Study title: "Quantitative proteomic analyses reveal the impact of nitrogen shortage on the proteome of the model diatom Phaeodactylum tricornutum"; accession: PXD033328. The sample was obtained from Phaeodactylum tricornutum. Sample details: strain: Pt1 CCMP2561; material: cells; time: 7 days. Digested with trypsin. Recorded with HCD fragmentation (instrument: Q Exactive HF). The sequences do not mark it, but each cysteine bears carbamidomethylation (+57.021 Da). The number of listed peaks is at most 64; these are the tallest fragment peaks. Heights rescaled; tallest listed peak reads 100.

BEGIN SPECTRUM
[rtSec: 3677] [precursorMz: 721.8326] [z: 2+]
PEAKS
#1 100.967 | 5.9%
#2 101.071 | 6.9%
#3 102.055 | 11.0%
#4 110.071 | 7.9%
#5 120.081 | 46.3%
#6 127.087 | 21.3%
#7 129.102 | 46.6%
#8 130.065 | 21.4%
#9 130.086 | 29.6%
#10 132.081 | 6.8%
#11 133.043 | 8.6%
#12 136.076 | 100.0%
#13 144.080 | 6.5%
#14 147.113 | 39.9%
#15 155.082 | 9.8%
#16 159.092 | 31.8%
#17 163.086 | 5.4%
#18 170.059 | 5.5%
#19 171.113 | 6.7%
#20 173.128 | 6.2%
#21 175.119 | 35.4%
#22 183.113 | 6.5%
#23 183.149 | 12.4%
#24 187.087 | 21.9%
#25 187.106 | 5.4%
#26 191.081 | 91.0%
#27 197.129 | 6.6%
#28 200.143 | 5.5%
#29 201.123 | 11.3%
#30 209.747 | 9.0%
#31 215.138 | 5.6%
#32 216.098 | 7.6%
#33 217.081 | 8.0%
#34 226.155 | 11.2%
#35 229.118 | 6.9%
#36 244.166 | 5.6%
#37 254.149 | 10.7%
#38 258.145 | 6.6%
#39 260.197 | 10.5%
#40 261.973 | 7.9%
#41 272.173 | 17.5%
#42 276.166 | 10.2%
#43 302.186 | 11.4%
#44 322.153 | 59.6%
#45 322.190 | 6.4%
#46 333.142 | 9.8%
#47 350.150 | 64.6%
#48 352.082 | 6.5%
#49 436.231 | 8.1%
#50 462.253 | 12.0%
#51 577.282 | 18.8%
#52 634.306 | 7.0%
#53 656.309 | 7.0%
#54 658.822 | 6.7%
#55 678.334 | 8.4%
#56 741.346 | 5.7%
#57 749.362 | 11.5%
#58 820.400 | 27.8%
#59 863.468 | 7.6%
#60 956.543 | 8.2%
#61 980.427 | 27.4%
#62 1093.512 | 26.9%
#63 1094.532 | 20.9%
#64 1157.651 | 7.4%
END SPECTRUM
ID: YWLCAATDDSIK
Confidence in the match: 99%
PTMs: only the fixed ones
Molecular formula: C64H95N15O21S
Theoretical neutral mass: 1441.6548 Da
Share of listed intensity explained: 50%
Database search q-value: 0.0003
Protein's organism: Phaeodactylum tricornutum
Residues the ladder does not order: Y1-W2, D9-S10
Assigned peaks: 129.102: y1-H2O, 130.086: y1-NH3, 133.043: immonium C(cam), 136.076: immonium Y, 147.113: y1, 159.092: immonium W, 173.128: internal SI-CO, 183.113: internal SI-H2O, 201.123: internal SI, 217.081: internal TD, 260.197: y2, 322.153: a2, 350.150: b2, 462.253: y4, 577.282: y5, 678.334: y6, 749.362: y7, 820.400: y8, 980.427: y9, 1093.512: y10